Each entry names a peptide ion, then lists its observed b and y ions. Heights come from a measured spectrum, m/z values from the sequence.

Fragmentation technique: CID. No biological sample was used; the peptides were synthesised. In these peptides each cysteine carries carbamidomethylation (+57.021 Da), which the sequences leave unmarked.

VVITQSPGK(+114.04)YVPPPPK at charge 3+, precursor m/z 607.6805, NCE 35
m_z: 199.144 intensity: 5 id: b2
m_z: 268.166 intensity: 1 id: y5^2+
m_z: 312.228 intensity: 2 id: b3
m_z: 413.276 intensity: 1 id: b4
m_z: 512.793 intensity: 2 id: b9^2+
m_z: 535.324 intensity: 26 id: y5
m_z: 541.334 intensity: 8 id: b5
m_z: 594.325 intensity: 3 id: b10^2+
m_z: 597.338 intensity: 2 id: y10^2+
m_z: 628.366 intensity: 3 id: b6
m_z: 634.392 intensity: 5 id: y6
m_z: 640.854 intensity: 5 id: y11^2+
m_z: 643.859 intensity: 7 id: b11^2+
m_z: 704.883 intensity: 3 id: y12^2+
m_z: 755.407 intensity: 16 id: y13^2+
m_z: 797.456 intensity: 2 id: y7
m_z: 811.949 intensity: 100 id: y14^2+
m_z: 861.483 intensity: 2 id: y15^2+

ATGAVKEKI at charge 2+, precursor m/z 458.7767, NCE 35
m_z: 132.102 intensity: 2 id: y1
m_z: 173.092 intensity: 21 id: b2
m_z: 230.114 intensity: 7 id: b3
m_z: 260.197 intensity: 10 id: y2
m_z: 264.661 intensity: 16 id: b6^2+
m_z: 301.151 intensity: 15 id: b4
m_z: 308.705 intensity: 2 id: y5^2+
m_z: 329.182 intensity: 3 id: b7^2+
m_z: 344.224 intensity: 6 id: y6^2+
m_z: 372.734 intensity: 100 id: y7^2+
m_z: 389.239 intensity: 7 id: y3
m_z: 393.229 intensity: 19 id: b8^2+
m_z: 400.219 intensity: 10 id: b5
m_z: 423.258 intensity: 63 id: y8^2+
m_z: 517.334 intensity: 27 id: y4
m_z: 528.314 intensity: 3 id: b6
m_z: 616.403 intensity: 34 id: y5
m_z: 657.357 intensity: 19 id: b7
m_z: 687.440 intensity: 10 id: y6
m_z: 744.461 intensity: 64 id: y7
m_z: 785.452 intensity: 21 id: b8
m_z: 845.509 intensity: 1 id: y8

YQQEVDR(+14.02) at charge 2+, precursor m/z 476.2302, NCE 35
m_z: 189.135 intensity: 8 id: y1
m_z: 292.129 intensity: 52 id: b2
m_z: 304.162 intensity: 8 id: y2
m_z: 330.669 intensity: 1 id: y5^2+
m_z: 394.698 intensity: 5 id: y6^2+
m_z: 403.230 intensity: 10 id: y3
m_z: 420.188 intensity: 9 id: b3
m_z: 532.273 intensity: 21 id: y4
m_z: 549.230 intensity: 4 id: b4
m_z: 648.299 intensity: 3 id: b5
m_z: 660.331 intensity: 100 id: y5
m_z: 763.326 intensity: 6 id: b6

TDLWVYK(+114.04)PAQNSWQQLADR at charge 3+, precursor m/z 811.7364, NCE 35
m_z: 330.166 intensity: 6 id: b3
m_z: 361.183 intensity: 3 id: y3
m_z: 458.735 intensity: 1 id: y7^2+
m_z: 474.267 intensity: 3 id: y4
m_z: 502.251 intensity: 2 id: y8^2+
m_z: 516.245 intensity: 16 id: b4
m_z: 602.326 intensity: 5 id: y5
m_z: 615.314 intensity: 28 id: b5
m_z: 623.302 intensity: 2 id: y10^2+
m_z: 658.835 intensity: 2 id: b10^2+
m_z: 707.347 intensity: 76 id: y12^2+
m_z: 715.857 intensity: 2 id: b11^2+
m_z: 730.384 intensity: 7 id: y6
m_z: 759.373 intensity: 3 id: b12^2+
m_z: 778.377 intensity: 10 id: b6
m_z: 828.416 intensity: 20 id: y13^2+
m_z: 852.412 intensity: 1 id: b13^2+
m_z: 909.948 intensity: 58 id: y14^2+
m_z: 916.464 intensity: 4 id: y7
m_z: 959.482 intensity: 100 id: y15^2+
m_z: 980.471 intensity: 2 id: b15^2+
m_z: 1003.496 intensity: 4 id: y8
m_z: 1020.515 intensity: 24 id: b7
m_z: 1052.522 intensity: 38 id: y16^2+
m_z: 1072.532 intensity: 2 id: b17^2+
m_z: 1109.064 intensity: 5 id: y17^2+
m_z: 1117.538 intensity: 4 id: y9
m_z: 1130.045 intensity: 2 id: b18^2+
m_z: 1413.687 intensity: 4 id: y12